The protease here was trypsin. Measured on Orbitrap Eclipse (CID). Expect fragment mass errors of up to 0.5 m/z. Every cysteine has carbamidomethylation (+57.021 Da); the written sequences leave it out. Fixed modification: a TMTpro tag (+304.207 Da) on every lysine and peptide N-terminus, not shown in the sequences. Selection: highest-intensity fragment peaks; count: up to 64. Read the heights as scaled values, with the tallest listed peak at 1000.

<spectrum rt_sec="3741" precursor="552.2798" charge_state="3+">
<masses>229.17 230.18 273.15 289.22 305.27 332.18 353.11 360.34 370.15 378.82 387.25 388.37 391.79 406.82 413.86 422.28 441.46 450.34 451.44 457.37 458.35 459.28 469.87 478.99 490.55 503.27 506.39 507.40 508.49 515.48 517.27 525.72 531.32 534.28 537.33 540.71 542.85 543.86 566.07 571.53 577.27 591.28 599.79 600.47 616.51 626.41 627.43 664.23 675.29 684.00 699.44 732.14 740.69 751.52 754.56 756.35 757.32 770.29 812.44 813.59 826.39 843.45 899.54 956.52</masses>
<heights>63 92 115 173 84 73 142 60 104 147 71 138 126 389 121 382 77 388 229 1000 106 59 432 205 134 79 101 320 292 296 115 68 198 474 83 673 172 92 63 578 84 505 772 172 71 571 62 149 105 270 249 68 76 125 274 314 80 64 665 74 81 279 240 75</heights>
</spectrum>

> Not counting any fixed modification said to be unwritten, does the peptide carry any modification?
No modifications to list.

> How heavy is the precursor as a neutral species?
By the relation M = (m/z − 1.00728) × 3, M is 1653.818 Da.

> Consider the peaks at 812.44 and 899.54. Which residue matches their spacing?
The interval measures 87.10 and matches serine (S), residue mass 87.03.

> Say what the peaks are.
289.22 y2 +NR, 360.34 y3 +A, 457.37 y4 +P, 229.17 y4²⁺, 571.53 y5 +N, 699.44 y6 +Q, 756.35 y7 +G, 378.82 y7²⁺, 843.45 y8 +S, 422.28 y8²⁺, 515.48 y9²⁺ +W, 626.41 b3 +SSF, 812.44 b4 +W, 899.54 b5 +S, 956.52 b6 +G, 478.99 b6²⁺, 542.85 b7²⁺ +Q, 599.79 b8²⁺ +N, 684.00 b10²⁺ +PA, 826.39 y8-NH3, 469.87 b6-H2O²⁺, 732.14 b11-H2O²⁺, 458.35 y4 13C, 627.43 b3 13C, 757.32 y7 13C, 813.59 b4 13C

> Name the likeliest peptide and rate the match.
SSFWSGQNPANR (prob. 0.99)

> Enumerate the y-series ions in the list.
y2, y3, y4, y5, y6, y7, y8 and y9.